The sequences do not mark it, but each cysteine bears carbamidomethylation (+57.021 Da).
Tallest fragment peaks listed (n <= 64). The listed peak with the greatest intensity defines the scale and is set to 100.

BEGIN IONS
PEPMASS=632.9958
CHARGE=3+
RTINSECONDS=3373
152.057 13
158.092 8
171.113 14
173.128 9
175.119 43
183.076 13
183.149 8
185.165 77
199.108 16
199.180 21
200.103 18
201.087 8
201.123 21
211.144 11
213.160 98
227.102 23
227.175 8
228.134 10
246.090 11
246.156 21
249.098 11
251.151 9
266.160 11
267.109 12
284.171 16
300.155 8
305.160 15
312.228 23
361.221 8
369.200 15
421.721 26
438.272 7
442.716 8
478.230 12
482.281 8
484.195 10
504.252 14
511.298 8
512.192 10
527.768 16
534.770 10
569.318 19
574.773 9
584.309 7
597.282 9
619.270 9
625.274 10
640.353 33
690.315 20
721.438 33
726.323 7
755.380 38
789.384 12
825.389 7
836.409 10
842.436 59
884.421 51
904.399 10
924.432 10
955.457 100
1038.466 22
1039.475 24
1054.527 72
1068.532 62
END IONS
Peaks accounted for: 246.090 b2, 266.160 y2-H2O, 284.171 y2, 361.221 y6++, 484.195 a4, 511.298 y4, 512.192 b4, 597.282 a5, 625.274 b5, 721.438 y6, 726.323 b6, 825.389 b7, 1039.475 b9
Suggested sequence: MNEHLTVVDHPLVQHK
Certainty: probable
Precursor mass error: -1.1 ppm; Share of listed intensity explained: 12%; Bond coverage: 9 of 15; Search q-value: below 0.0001; Protein match: Uracil phosphoribosyltransferase (upp, Q5LPC2); Neutral mass: 1895.966 Da

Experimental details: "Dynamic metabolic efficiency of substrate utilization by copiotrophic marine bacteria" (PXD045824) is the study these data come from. The study's record names Alteromonas macleodii and Ruegeria pomeroyi DSS-3. The sample: strain: DSS-3; material: cells; medium: glucose + acetate. The peptides come from proteins digested with trypsin. Recorded on Orbitrap Fusion.